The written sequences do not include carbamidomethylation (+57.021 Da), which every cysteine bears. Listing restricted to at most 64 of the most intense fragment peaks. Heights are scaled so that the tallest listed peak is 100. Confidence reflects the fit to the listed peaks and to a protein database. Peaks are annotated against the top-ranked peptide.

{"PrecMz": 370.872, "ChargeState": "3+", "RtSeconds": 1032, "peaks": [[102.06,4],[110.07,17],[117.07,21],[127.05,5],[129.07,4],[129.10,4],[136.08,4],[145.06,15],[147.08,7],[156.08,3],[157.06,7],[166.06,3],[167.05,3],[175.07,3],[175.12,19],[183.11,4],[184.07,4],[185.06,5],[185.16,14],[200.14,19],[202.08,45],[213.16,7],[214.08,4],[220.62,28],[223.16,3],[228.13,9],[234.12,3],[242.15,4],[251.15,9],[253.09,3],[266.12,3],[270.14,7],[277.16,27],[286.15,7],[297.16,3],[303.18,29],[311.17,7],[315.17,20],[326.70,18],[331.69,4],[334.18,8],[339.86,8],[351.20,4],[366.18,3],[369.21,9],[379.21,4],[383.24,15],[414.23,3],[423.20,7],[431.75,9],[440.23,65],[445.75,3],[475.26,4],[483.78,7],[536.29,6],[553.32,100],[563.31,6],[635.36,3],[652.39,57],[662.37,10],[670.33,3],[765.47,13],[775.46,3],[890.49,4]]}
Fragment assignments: 110.07 -> imm H | 117.07 -> a2+ | 127.05 -> b2-H2O+ | 145.06 -> b2+ | 147.08 -> int SS-CO | 157.06 -> int SS-H2O | 175.07 -> int SS | 175.12 -> y1+ | 184.07 -> int SN-H2O | 185.16 -> int LV-CO | 200.14 -> int NL-CO | 202.08 -> int SN | 213.16 -> int LV | 214.08 -> b3-H2O+ | 220.62 -> y3++ | 223.16 -> int LH-CO | 228.13 -> int NL | 251.15 -> int LH | 266.12 -> int HQ | 277.16 -> y4++ | 286.15 -> y2-NH3+ | 297.16 -> int SNL-H2O | 303.18 -> y2+ | 315.17 -> int SNL | 326.70 -> y5++ | 379.21 -> int LHQ | 383.24 -> y6++ | 414.23 -> int SNLV | 431.75 -> y7-NH3++ | 440.23 -> y3+ | 475.26 -> y8-NH3++ | 483.78 -> y8++ | 536.29 -> y4-NH3+ | 553.32 -> y4+ | 635.36 -> y5-NH3+ | 652.39 -> y5+ | 765.47 -> y6+
Possible peptides:
* GSSNLVLHQR	99%
Modifications: none
Calculated mass: 1109.5942 Da
Intensity explained: 83%
Bonds covered: 7 of 9
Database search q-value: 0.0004
Neutral mass: 1109.594 Da
Residues the ladder does not order: G1-S2, S3-N4

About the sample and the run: Setup: Orbitrap Fusion ETD, HCD. Sample: chemically synthesised peptides.